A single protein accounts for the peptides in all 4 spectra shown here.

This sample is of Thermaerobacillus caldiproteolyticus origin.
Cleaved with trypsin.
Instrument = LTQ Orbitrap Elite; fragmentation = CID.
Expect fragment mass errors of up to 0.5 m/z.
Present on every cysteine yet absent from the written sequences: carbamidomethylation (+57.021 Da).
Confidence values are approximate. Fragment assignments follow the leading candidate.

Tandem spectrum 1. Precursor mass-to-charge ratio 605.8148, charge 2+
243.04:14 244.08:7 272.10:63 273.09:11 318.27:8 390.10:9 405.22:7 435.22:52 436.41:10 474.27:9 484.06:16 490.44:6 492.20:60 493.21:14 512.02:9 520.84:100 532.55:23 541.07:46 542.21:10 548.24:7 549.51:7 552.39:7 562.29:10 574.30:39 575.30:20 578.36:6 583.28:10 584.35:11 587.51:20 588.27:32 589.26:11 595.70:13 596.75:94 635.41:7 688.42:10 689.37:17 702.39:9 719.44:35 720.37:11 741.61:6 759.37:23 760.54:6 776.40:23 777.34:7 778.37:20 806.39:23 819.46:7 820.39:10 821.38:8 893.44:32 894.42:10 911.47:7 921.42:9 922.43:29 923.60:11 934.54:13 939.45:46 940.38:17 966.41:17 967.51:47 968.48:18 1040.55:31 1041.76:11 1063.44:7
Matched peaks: 272.10: y2, 435.22: y3, 719.44: y6, 806.39: y7, 893.44: y8, 1040.55: y9, 520.84: y9^2, 318.27: b3, 405.22: b4, 776.40: b8, 939.45: b9, 759.37: b8-NH3, 921.42: b9-H2O, 922.43: b9-NH3, 578.36: a6, 911.47: a9, 474.27: b5-H2O or y4-H2O, 492.20: y4 or b5, 588.27: b6-H2O or y5-NH3, 702.39: y6-NH3 or b7-NH3, 596.75: parent-H2O^2, 436.41: y3 13C, 720.37: y6 13C, 760.54: b8-NH3 13C, 777.34: b8 13C, 894.42: y8 13C, 923.60: b9-NH3 13C, 940.38: b9 13C
Interpretation: AVFSSNLGYPR (prob. 99%)

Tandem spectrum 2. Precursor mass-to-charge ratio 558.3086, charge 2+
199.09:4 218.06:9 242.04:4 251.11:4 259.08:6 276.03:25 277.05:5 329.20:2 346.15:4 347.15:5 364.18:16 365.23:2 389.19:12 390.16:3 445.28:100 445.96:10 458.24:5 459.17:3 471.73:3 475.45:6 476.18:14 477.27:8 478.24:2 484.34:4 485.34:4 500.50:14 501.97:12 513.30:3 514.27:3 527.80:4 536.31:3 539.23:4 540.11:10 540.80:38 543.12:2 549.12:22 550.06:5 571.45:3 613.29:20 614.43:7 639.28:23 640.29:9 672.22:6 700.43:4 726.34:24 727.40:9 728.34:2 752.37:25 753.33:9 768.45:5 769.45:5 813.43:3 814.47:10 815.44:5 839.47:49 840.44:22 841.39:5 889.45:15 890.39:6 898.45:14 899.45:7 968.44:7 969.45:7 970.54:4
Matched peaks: 218.06: y2, 347.15: y3, 476.18: y4, 639.28: y5, 752.37: y6, 889.45: y7, 445.28: y7^2, 501.97: y8^2, 364.18: b3, 477.27: b4, 898.45: b7, 969.45: b8, 329.20: y3-H2O, 458.24: y4-H2O, 346.15: b3-H2O, 199.09: a2, 549.12: parent-H2O^2, 365.23: b3 13C, 478.24: b4 13C, 753.33: y6 13C, 890.39: y7 13C, 899.45: b7 13C, 970.54: b8 13C
Interpretation: LLHLYEEAK (prob. 99%)

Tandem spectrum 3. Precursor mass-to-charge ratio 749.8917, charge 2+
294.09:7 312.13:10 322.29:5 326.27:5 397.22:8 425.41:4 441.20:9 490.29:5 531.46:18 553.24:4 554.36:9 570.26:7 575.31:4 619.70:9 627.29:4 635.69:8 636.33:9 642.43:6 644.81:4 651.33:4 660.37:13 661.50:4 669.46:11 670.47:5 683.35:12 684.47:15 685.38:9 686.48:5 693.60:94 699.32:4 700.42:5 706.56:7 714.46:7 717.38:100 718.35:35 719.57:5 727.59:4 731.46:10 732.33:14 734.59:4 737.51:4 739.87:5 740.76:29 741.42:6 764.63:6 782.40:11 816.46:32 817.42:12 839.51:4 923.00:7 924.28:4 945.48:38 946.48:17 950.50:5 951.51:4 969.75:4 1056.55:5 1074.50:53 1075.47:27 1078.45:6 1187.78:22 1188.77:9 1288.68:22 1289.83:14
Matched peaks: 531.46: y4, 660.37: y5, 717.38: y6, 816.46: y7, 945.48: y8, 1074.50: y9, 1187.78: y10, 1288.68: y11, 644.81: y11^2, 693.60: y12^2, 312.13: b3, 425.41: b4, 554.36: b5, 683.35: b6, 782.40: b7, 839.51: b8, 642.43: y5-H2O, 699.32: y6-H2O, 700.42: y6-NH3, 1056.55: y9-H2O, 684.47: y12-H2O^2, 950.50: b9-H2O, 397.22: a4, 740.76: parent-H2O^2, 661.50: y5 13C, 718.35: y6 13C, 817.42: y7 13C, 946.48: y8 13C, 1075.47: y9 13C, 1188.77: y10 13C, 1289.83: y11 13C
Interpretation: IPTIEEVGENIER (prob. 99%)

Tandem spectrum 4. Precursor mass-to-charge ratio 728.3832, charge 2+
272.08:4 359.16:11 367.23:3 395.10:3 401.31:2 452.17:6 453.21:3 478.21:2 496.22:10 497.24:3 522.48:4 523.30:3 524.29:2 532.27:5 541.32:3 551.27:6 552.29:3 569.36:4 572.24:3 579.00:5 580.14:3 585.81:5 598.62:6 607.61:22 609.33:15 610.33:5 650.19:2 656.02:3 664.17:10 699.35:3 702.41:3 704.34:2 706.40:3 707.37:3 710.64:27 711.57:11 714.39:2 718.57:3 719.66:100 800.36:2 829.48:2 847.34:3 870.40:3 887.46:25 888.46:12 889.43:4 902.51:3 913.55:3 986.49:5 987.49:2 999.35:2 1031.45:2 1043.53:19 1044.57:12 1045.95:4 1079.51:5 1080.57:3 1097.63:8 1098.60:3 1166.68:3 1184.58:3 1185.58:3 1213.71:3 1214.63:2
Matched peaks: 359.16: y3, 496.22: y4, 609.33: y5, 887.46: y7, 986.49: y8, 1043.53: y9, 1213.71: y11, 607.61: y11^2, 664.17: y12^2, 569.36: b6, 847.34: b8, 1097.63: b10, 1184.58: b11, 478.21: y4-H2O, 706.40: y6-H2O, 707.37: y6-NH3, 870.40: y7-NH3, 452.17: b5-H2O, 551.27: b6-H2O, 714.39: b7-H2O, 829.48: b8-H2O, 1079.51: b10-H2O, 541.32: a6, 704.34: a7, 719.66: parent-H2O^2, 497.24: y4 13C, 552.29: b6-H2O 13C, 610.33: y5 13C, 888.46: y7 13C, 987.49: y8 13C, 1044.57: y9 13C, 1080.57: b10-H2O 13C, 1098.60: b10 13C, 1214.63: y11 13C
Interpretation: EIGLGVYDIHSPR (prob. 99%)

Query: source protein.
5-methyltetrahydropteroyltriglutamate--homocysteine methyltransferase (metE, A0A7V9Z791).

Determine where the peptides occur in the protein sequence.
AVFSSNLGYPR (2-12), LLHLYEEAK (137-145), EIGLGVYDIHSPR (686-698), IPTIEEVGENIER (699-711).

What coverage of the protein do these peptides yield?
Coverage 6% (46/762 residues).